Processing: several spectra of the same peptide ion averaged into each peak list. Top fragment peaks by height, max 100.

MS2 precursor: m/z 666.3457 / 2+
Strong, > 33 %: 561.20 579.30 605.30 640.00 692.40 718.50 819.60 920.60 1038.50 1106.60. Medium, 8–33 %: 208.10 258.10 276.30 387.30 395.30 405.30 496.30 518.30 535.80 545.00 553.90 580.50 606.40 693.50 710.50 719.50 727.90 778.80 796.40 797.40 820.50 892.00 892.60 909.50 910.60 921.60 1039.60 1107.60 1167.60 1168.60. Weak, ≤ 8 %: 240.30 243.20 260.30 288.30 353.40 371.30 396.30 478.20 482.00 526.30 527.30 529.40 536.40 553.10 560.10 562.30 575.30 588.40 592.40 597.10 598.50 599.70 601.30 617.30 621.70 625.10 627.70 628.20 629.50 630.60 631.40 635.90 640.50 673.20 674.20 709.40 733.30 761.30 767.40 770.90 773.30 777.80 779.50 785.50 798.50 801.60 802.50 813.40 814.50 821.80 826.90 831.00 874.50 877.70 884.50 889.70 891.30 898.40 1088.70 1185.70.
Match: QPWTTLSIEEK (99%)
Formula: C60H94N14O20
Calculated monoisotopic mass: 1330.6769 Da
Intensity explained: 54%
Taxon: Schizosaccharomyces pombe
Order not fixed by the main ion series: Q1-P2, E10-K11
Explained peaks:
208.10 b2-H2O
276.30 y2
387.30 y3-H2O
395.30 b3-NH3
396.30 b3-NH3+i
405.30 y3
496.30 b4-NH3
518.30 y4
545.00 y9-H2O(2+)
553.90 y9(2+)
588.40 y5-NH3
605.30 y5
606.40 y5+i
709.40 b6-H2O
710.50 b6-NH3
718.50 y6
719.50 y6+i
796.40 b7-H2O
797.40 b7-NH3
798.50 b7-NH3+i
801.60 y7-H2O
819.60 y7
820.50 y7+i
909.50 b8-H2O
920.60 y8
921.60 y8+i
1038.50 b9-H2O
1088.70 y9-H2O
1106.60 y9
1107.60 y9+i
1167.60 b10-H2O

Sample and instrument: Organism of origin: Schizosaccharomyces pombe. The fragmentation method was CID. MS2 resolution: low (0.5 m/z tolerance).